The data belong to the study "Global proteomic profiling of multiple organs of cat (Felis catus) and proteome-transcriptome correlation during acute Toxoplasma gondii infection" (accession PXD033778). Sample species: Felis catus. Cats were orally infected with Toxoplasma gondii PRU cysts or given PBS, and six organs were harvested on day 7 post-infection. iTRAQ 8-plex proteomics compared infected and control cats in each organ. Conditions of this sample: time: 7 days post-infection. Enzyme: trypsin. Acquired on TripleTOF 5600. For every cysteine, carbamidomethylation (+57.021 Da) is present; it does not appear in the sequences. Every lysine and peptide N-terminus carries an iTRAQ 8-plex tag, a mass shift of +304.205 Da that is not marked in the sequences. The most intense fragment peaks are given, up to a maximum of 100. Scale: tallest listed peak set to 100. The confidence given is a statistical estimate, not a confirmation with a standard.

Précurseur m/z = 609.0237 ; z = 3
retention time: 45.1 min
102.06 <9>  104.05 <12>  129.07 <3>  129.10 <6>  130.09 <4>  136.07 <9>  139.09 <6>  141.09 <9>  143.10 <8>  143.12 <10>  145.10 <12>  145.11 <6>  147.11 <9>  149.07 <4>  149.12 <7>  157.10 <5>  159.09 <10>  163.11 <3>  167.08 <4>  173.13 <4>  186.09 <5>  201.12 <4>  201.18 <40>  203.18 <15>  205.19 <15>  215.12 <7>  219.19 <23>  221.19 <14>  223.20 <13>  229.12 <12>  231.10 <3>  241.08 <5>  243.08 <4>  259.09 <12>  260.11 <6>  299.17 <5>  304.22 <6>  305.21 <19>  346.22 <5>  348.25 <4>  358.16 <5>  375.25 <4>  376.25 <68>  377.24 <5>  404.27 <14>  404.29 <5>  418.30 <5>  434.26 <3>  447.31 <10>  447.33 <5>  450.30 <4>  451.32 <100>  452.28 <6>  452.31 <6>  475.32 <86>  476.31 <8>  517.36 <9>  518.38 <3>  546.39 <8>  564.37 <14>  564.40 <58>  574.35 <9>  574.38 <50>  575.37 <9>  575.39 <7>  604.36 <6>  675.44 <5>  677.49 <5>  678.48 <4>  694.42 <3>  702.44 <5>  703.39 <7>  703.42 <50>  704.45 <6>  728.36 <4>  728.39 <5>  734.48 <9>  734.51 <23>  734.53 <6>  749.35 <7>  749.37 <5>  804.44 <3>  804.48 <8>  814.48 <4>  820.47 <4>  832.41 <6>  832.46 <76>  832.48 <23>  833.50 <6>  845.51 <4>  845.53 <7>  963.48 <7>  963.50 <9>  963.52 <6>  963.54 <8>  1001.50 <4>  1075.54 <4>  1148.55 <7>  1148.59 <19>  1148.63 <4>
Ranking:
- AVVEEMQGLLK | 0.99
Modifications: only the fixed ones
Precursor error: -8.1 ppm
Explained intensity: 45%
Backbone bonds with an ion: 9 of 10
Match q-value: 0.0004
Protein: Transducin beta like 2 (TBL2, A0ABI8A5C6)
Protein positions: 406-416
Observed mass: 1824.049 Da
Matched peaks: 451.32: y1 | 475.32: b2 | 376.25: b1 | 564.40: y2 | 703.42: b4 | 574.38: b3 | 734.51: y4 | 1148.59: b8 | 305.21: whole tag | 104.05: Imm-M | 229.12: int VE | 102.06: Imm-E | 546.39: a3 | 845.53: y5-17 | 963.52: b6 | 186.09: int QG | 677.49: y3 | 358.16: int VEE | 348.25: a1